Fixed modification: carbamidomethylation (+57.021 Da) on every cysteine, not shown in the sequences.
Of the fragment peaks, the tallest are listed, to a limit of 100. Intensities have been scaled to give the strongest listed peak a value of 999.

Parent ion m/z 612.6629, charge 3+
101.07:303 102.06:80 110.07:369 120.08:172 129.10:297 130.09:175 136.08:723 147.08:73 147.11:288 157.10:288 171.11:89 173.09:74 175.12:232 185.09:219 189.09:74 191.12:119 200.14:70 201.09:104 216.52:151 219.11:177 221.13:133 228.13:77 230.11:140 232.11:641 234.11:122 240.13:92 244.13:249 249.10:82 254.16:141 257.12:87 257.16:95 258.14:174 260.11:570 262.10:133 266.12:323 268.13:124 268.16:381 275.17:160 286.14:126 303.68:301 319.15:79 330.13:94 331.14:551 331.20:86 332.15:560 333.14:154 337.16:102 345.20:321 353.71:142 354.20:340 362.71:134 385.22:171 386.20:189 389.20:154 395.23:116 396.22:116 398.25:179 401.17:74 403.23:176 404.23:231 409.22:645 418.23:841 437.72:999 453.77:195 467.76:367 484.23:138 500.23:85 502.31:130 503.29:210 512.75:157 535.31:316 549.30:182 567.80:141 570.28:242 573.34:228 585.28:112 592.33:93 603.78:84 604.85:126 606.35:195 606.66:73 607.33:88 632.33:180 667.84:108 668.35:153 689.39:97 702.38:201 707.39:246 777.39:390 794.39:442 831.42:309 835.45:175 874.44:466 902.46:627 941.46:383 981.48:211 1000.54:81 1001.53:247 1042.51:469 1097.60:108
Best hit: RLQHATQVAEEAVQQK [confident, 99%]
Chemical formula: C77H130N26O26
Precursor error: +1.0 ppm
Share of listed intensity explained: 42%
Bond coverage: 13 of 15
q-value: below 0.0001
Protein: Coiled-coil domain-containing protein 177 (CCDC177, Q9NQR7)
Location: 595-610
Protein's organism: Homo sapiens
Order taken from the database: R1-Q3
Fragment assignments:
- 418.23: b7++
- 409.22: b7-H2O++
- 902.46: y8
- 268.16: b4++
- 110.07: H immonium
- 467.76: b8++
- 354.20: b6++
- 345.20: b6-H2O++
- 535.31: b4
- 831.42: y7
- 101.07: Q immonium
- 303.68: b5++
- 129.10: y1-H2O
- 147.11: y1
- 1001.53: y9
- 707.39: b6
- 573.34: y5
- 503.29: b9++
- 702.38: y6
- 606.35: b5
- 386.20: y3-NH3
- 632.33: b11++
- 398.25: b3
- 403.23: y3
- 835.45: b7
- 130.09: y1-NH3
- 258.14: y2-NH3
- 385.22: y3-H2O
- 275.17: y2
- 668.35: b12++ M+1
- 567.80: b10++
- 191.12: b3-NH3++
- 667.84: b12++
- 337.16: int QHA
- 689.39: b6-H2O
- 330.13: int AEE
- 102.06: E immonium
- 401.17: int AEEA
- 606.66: p-H2O+++

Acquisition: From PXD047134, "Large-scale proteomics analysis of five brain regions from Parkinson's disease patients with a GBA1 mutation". The sample under study is from Homo sapiens. Experimental condition: material: brain tissue; clinical group: idiopathic Parkinson's disease. Cleavage enzyme: trypsin. Instrument and fragmentation method: Q Exactive HF, HCD.